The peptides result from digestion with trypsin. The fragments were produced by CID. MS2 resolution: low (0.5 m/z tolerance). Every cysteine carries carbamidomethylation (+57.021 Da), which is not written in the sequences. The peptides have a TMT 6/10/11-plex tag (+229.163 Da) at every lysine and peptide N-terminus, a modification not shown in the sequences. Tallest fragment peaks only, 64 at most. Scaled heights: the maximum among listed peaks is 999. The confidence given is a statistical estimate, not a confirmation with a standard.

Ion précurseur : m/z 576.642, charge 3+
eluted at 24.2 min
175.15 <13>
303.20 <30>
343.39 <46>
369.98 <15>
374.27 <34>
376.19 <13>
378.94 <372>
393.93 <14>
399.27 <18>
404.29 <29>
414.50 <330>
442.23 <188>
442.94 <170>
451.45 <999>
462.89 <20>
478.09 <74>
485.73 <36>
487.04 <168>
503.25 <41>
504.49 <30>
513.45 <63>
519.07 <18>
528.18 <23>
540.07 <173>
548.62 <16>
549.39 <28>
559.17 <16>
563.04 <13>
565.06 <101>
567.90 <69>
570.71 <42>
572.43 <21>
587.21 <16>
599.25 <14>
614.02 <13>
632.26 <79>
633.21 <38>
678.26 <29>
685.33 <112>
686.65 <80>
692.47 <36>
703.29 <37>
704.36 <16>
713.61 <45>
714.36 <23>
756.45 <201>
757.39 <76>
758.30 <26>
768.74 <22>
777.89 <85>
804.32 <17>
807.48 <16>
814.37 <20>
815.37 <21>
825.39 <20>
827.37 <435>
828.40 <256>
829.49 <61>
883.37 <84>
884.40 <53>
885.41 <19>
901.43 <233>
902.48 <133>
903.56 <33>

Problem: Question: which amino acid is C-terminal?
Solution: The residue is arginine (R).

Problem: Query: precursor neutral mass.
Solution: 1726.904 Da; that is (m/z − 1.00728) times 3.

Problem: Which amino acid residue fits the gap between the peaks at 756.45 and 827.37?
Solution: Taking the difference yields 70.92, in agreement with alanine (A), residue mass 71.04.

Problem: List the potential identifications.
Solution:
  NLDLAAPTAEEAQR (0.99)

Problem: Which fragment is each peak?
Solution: y8 2+ at 451.45; b6 at 827.37; b5 2+ at 378.94; b6 2+ at 414.50; b6 isotope at 828.40; y8 at 901.43; b5 at 756.45; y8-H2O 2+ at 442.23; b9-H2O 2+ at 540.07; y9 2+ at 487.04; y8 isotope at 902.48; b4 or y6-H2O at 685.33; b13 2+ at 777.89; y8-H2O at 883.37; y5 at 632.26; b5 isotope at 757.39; y4 at 503.25; y5 isotope at 633.21; y6 at 703.29; y3 at 374.27; y2 at 303.20; b3 at 572.43; y7 at 804.32; y6 isotope at 704.36

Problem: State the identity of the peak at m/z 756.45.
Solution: Ion b5 is the peak at m/z 756.45: the first 5 residues (NLDLA), charge 1+.

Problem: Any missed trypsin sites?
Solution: Zero missed sites.

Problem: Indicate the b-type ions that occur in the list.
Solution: b3, b5, b6 and b13.